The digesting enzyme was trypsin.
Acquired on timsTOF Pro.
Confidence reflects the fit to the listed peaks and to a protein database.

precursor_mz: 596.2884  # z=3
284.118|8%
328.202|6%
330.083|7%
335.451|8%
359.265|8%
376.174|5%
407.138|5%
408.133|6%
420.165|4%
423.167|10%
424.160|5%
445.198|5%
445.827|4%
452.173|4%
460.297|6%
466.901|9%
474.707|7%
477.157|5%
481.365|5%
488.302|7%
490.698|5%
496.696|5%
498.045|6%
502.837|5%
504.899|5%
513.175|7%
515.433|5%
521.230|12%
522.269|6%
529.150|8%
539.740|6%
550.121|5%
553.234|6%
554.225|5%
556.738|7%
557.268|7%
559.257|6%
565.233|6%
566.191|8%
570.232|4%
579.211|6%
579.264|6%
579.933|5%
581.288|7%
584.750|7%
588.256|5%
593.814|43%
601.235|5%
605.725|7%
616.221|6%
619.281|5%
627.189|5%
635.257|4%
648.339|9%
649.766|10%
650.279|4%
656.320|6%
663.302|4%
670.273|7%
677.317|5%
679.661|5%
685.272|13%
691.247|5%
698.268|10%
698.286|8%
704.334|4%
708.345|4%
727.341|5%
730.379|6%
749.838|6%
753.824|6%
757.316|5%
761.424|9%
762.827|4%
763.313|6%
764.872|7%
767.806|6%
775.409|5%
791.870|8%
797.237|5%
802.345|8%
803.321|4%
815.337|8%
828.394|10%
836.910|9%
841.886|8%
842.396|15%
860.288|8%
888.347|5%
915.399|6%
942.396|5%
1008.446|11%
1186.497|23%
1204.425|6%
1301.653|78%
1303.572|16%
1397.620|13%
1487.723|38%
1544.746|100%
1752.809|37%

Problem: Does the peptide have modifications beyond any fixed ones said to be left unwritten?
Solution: Yes. Mods: carbamidomethylation on C11.

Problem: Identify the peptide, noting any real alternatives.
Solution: NQGWDGRDPLC(cam)ELVK
Certainty: 0.99

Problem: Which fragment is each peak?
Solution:
359.265,y3
488.302,y4
648.339,y5
761.424,y6
593.814,y10++
1301.653,y11
1487.723,y12
1544.746,y13
836.910,y14++
601.235,b5
650.279,b11++
828.394,y14-NH3++
762.827,b13-NH3++

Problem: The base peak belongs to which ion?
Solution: m/z 1544.746 is labelled y13, which refers to the last 13 residues (GWDGRDPLCELVK), charge 1+.

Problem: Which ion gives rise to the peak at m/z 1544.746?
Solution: The peak at m/z 1544.746 comes from y13, that is, the last 13 residues (GWDGRDPLCELVK), charge 1+.